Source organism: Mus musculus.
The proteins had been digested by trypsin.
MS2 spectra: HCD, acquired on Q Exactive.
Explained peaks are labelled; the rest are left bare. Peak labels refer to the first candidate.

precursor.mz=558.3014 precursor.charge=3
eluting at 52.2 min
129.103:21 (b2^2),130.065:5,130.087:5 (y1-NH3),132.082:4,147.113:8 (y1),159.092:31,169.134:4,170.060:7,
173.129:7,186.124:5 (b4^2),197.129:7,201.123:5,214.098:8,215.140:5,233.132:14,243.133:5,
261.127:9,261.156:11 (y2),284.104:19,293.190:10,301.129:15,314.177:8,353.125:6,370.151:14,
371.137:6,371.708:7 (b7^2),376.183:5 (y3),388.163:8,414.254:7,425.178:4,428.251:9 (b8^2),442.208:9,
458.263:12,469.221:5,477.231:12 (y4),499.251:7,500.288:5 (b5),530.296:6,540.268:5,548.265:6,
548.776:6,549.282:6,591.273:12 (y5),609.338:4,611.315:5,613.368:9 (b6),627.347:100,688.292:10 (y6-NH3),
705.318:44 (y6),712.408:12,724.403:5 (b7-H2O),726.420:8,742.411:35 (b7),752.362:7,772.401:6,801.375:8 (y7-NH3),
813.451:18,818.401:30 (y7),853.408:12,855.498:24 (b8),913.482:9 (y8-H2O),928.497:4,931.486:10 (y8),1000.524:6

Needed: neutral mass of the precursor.
(m/z − 1.00728) × 3 = 1671.882 Da.

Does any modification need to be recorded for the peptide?
No, nothing to report.

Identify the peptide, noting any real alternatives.
KKGGEIEILNNTDNK
Conf.: almost certain
Probably co-isolated: WNSVPPASAGK/2 at m/z 557.29, with b2 301.129, b3 388.163, y6 530.296, y7 627.347, y8 726.420, y9 813.451